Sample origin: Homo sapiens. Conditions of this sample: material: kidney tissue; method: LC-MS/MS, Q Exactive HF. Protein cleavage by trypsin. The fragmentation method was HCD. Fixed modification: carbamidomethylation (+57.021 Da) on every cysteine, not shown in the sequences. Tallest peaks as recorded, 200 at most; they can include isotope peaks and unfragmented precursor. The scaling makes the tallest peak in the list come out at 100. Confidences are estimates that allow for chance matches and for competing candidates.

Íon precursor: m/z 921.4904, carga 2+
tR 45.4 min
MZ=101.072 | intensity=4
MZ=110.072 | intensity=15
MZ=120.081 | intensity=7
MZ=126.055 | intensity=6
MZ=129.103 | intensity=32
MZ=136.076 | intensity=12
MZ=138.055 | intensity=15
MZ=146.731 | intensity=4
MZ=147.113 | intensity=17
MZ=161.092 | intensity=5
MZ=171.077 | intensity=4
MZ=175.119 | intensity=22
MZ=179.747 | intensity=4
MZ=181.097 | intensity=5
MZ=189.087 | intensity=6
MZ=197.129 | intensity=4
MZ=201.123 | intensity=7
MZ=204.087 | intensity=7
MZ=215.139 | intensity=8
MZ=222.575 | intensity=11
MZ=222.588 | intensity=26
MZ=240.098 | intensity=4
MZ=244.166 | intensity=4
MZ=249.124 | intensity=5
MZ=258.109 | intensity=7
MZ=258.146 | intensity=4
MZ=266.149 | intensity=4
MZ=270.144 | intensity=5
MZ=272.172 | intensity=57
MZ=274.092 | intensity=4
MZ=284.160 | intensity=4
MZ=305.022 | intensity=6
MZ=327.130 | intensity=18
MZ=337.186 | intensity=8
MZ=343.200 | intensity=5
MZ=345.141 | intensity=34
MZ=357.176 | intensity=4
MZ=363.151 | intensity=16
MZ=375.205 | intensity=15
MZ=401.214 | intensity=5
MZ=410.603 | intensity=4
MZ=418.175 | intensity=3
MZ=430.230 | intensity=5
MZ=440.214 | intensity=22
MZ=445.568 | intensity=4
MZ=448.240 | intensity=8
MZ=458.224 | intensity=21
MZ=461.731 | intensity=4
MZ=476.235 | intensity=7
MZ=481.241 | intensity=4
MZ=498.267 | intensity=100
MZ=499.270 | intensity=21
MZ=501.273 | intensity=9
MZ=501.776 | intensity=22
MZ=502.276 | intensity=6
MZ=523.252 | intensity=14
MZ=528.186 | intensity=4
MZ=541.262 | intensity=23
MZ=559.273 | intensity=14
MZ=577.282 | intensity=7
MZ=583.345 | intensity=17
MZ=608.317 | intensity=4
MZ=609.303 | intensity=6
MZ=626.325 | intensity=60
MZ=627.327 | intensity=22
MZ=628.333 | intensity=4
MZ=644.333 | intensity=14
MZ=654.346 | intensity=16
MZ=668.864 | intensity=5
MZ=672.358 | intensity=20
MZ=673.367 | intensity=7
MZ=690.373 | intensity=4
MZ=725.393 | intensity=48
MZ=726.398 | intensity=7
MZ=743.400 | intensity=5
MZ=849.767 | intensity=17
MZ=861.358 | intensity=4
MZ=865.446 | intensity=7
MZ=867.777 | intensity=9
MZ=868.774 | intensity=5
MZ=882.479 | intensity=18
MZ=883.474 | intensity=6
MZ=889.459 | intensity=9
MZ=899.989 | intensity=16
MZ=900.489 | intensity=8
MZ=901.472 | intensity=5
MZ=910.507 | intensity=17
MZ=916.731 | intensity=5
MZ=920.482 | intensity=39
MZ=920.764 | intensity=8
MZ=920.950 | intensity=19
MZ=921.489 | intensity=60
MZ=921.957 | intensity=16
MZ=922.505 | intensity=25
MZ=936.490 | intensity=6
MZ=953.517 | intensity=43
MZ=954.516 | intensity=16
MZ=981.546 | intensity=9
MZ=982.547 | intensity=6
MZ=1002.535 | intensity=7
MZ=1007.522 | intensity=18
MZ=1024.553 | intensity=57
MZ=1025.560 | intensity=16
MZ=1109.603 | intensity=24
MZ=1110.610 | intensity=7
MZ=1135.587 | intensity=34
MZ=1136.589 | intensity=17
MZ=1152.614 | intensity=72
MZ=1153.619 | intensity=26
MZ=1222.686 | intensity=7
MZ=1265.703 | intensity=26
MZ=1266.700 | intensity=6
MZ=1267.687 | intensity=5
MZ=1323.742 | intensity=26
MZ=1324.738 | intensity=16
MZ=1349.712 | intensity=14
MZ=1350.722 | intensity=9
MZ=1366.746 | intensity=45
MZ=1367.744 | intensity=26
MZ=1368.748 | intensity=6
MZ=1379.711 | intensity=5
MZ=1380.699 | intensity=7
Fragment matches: y1 +R at 175.119, y2 +P at 272.172, y3 +E at 401.214, y4 +P at 498.267, y5 +Q at 626.325, y6 +V at 725.393, y7 +R[Deamidated] at 882.479, y8 +A at 953.517, y9 +A at 1024.553, y10 +Q at 1152.614, y11 +L at 1265.703, y12 +T at 1366.746, b2 +TS at 189.087, b4 +SS at 363.151, b5 +I at 476.235, b6 +T at 577.282, b7 +L at 690.373, b9 +QA at 889.459, y4-NH3 at 481.241, y5-H2O at 608.317, y5-NH3 at 609.303, y7-NH3 at 865.446, y8-NH3 at 936.490, y9-NH3 at 1007.522, y10-NH3 at 1135.587, y12-NH3 at 1349.712, b2-H2O at 171.077, b3-H2O at 258.109, b4-H2O at 345.141, b5-H2O at 458.224, b6-H2O at 559.273, b7-H2O at 672.358, a2 at 161.092, a5 at 448.240, p^2 at 921.489, internal IT-H2O at 197.129, internal SI at 201.123, internal IT at 215.139, internal TLQ at 343.200, Q immonium at 101.072, y4 iso1 at 499.270, y5 iso1 at 627.327, y5 iso2 at 628.333, b7-H2O iso1 at 673.367, y6 iso1 at 726.398, y8 iso1 at 954.516, y9 iso1 at 1025.560, y10-NH3 iso1 at 1136.589, y10 iso1 at 1153.619, y11 iso1 at 1266.700, y12-NH3 iso1 at 1350.722, y12 iso1 at 1367.744, y12 iso2 at 1368.748
Proposed sequence: TSSSITLQAAR[Deamidated]VQPEPR - near certain
Formula: C77H132N24O28
Calculated monoisotopic mass: 1840.9643 Da
Precursor mass error: +1.1 ppm
Explained intensity: 59%
Backbone bonds with an ion: 14 of 16
Protein match: Myosin light chain kinase, smooth muscle (MYLK, Q15746)
Protein's organism: Homo sapiens
Neutral mass: 1840.966 Da
Residues whose order the peaks leave open: T1-S2